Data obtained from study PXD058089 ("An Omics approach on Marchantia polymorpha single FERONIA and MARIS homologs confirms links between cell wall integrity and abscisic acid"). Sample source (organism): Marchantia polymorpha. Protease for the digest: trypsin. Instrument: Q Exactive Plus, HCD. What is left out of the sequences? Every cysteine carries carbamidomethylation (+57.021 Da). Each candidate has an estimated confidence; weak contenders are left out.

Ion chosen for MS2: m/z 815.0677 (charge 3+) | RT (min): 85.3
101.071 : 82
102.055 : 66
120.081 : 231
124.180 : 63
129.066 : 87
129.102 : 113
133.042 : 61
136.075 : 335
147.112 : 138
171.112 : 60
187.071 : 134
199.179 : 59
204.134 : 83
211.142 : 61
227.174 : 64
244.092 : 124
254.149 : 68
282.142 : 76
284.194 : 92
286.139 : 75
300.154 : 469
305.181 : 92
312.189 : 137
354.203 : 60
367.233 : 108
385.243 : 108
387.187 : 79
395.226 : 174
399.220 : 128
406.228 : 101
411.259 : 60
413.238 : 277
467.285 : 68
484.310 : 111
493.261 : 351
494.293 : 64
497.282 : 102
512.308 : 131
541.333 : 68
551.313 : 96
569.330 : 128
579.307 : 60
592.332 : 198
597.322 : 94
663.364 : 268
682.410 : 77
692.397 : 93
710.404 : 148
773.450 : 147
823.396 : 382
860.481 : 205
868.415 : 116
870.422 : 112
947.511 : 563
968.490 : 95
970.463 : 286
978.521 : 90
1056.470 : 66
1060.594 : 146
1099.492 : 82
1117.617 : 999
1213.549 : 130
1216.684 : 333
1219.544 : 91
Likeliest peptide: IGDTPLIGAGTYANEFCAVSTTGK 99%
Error: +3.1 ppm
Cleavages seen: 15 of 23
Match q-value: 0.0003
From protein: beta-aspartyl-peptidase (AXG93_1474s1070, A0A176WBQ3)
Protein's organism: Marchantia polymorpha
Measured neutral mass: 2442.181 Da
Annotated peaks:
147.112 y1
204.134 y2
305.181 y3
406.228 y4
493.261 y5
592.332 y6
663.364 y7
823.396 y8
970.463 y9
1213.549 y11
171.112 b2
286.139 b3
387.187 b4
597.322 b6
710.404 b7
129.102 y1-H2O
579.307 b6-H2O
692.397 b7-H2O
978.521 b11-H2O
284.194 int LIG
312.189 int TPL
102.055 Imm-E
120.081 Imm-F
133.042 Imm-C(cam)
136.075 Imm-Y
Probably co-isolated: EGLLVGISSGAATAAAIK/2 at m/z 814.97, with b2 187.071, b3 300.154, b4 413.238, b5 512.308, b6 569.330, b7 682.410, y9 773.450, y10 860.481, y11 947.511, y12 1060.594, y13 1117.617, y14 1216.684